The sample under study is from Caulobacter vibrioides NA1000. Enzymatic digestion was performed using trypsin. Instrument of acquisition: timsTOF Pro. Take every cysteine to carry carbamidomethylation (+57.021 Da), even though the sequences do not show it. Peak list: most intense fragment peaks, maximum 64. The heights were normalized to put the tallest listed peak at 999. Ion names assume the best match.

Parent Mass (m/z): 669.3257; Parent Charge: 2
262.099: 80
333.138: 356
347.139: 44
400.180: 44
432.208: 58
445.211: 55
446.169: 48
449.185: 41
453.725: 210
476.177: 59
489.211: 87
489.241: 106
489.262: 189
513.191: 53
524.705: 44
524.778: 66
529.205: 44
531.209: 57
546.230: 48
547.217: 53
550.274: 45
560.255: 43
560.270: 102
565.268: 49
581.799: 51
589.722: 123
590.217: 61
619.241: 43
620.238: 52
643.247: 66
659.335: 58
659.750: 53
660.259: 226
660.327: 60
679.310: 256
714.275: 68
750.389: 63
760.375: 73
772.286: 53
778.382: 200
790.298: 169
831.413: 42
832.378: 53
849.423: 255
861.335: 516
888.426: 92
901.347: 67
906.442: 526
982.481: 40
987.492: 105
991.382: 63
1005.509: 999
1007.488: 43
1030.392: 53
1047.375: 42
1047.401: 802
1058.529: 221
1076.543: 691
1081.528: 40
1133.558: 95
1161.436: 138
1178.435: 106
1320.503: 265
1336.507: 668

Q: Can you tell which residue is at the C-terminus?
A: Glutamate, symbol E.

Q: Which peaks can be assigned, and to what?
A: 262.099 y3 +GGE; 333.138 y4 +A; 432.208 y5 +V; 560.270 y7 +AG; 659.335 y8 +V; 565.268 b6; 679.310 b7 +N; 778.382 b8 +V; 849.423 b9 +A; 906.442 b10 +G; 453.725 b10++; 1005.509 b11 +V; 1076.543 b12 +A; 1133.558 b13 +G; 760.375 b8-H2O; 831.413 b9-H2O; 888.426 b10-H2O; 445.211 b10-NH3++; 987.492 b11-H2O; 1058.529 b12-H2O; 750.389 a8; 660.327 precursor-H2O++

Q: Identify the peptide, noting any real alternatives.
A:
1. EAGVHANVAGVAGGE (prob. 0.99)